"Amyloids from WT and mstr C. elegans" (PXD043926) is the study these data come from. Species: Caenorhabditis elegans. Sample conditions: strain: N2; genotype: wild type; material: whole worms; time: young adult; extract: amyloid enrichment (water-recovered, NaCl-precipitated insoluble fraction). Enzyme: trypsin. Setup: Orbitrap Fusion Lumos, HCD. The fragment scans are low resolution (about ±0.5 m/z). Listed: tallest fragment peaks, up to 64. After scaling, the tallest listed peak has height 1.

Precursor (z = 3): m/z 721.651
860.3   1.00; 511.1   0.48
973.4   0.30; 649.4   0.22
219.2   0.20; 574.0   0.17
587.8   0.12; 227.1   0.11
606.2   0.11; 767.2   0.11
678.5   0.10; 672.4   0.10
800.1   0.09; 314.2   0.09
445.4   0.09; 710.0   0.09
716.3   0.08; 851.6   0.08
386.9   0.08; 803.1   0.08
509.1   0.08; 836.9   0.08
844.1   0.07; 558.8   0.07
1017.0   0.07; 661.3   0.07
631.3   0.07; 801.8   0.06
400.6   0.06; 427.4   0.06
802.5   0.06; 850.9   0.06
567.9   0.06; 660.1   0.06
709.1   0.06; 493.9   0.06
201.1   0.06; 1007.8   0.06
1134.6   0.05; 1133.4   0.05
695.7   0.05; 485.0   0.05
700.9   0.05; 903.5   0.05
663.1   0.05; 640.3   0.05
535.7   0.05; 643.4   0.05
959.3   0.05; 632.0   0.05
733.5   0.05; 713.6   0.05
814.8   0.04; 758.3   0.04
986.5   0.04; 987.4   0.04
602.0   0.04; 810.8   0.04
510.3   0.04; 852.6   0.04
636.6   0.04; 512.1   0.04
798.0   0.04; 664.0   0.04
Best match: RC(cam)EC(cam)GHWFKGVDADPESI
Probability: 0.99
Modifications: carbamidomethylation on C2 and carbamidomethylation on C4; Elemental formula: C92H135N27O30S2; Intensity explained: 35%; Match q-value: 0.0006; Source protein: COX5B-domain-containing protein (cox-5b, P90849); Residues: 115-132; Taxon: Caenorhabditis elegans; Order not fixed by the main ion series: R1-C4, K9-D12, A13-D14, P15-E16, S17-I18
Fragment annotation: 219.2 is y2, 445.4 is y4, 606.2 is b4, 663.1 is b5, 800.1 is b6, 986.5 is b7, 1133.4 is b8, 767.2 is b12^2, 860.3 is b14^2, 973.4 is b16^2, 201.1 is y2-H2O